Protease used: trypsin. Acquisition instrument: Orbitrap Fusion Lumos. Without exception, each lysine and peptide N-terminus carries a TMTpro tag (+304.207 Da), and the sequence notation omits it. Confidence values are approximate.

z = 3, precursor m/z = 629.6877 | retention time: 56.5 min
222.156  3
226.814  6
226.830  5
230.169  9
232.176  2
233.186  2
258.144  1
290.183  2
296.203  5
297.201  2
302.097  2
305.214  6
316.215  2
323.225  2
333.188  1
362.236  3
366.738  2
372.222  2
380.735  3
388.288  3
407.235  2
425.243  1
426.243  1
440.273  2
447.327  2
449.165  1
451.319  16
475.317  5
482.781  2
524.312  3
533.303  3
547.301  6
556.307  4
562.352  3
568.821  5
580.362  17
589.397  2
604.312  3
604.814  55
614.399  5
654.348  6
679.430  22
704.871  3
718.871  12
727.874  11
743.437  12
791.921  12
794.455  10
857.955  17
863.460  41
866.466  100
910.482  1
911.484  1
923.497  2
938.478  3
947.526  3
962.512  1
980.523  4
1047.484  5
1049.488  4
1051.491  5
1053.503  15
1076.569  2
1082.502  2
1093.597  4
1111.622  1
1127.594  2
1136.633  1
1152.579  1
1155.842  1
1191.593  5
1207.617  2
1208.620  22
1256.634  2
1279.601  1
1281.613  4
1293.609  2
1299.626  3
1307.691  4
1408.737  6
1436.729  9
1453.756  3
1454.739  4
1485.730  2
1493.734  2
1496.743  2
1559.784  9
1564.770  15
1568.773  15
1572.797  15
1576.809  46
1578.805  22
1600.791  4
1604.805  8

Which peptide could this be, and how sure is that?
GIREFGEDVEK
Probability correct: 99%

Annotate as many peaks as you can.
604.814 b8²⁺, 1208.620 b8, 679.430 y3, 580.362 y2, 451.319 y1, 743.437 b4-NH3, 718.871 b10²⁺, 794.455 y4, 1436.729 b10, 1408.737 a10, 547.301 b7²⁺, 654.348 b9²⁺, 305.214 tag ion, 1191.593 b8-NH3, 614.399 b3-NH3, 475.317 b2, 980.523 y6, 1307.691 b9, 1093.597 b7, 380.735 b4²⁺, 562.352 y2-H2O, 362.236 b1, 947.526 b6-NH3, 1127.594 y7, 447.327 a2, 1076.569 b7-NH3, 372.222 b4-NH3²⁺, 302.097 internal GED, 1256.634 y8, 923.497 y5, 482.781 b6²⁺, 316.215 b3²⁺, 449.165 internal FGED, 962.512 y6-H2O

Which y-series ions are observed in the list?
y1, y2, y3, y4, y5, y6, y7 and y8.

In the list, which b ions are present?
b1, b2, b3, b4, b6, b7, b8, b9 and b10.

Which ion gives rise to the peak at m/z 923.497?
m/z 923.497 is assigned as y5, that is, the last 5 residues (EDVEK), charge 1+.

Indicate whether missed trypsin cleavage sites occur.
Yes, 1; the enzyme did not cut after R3.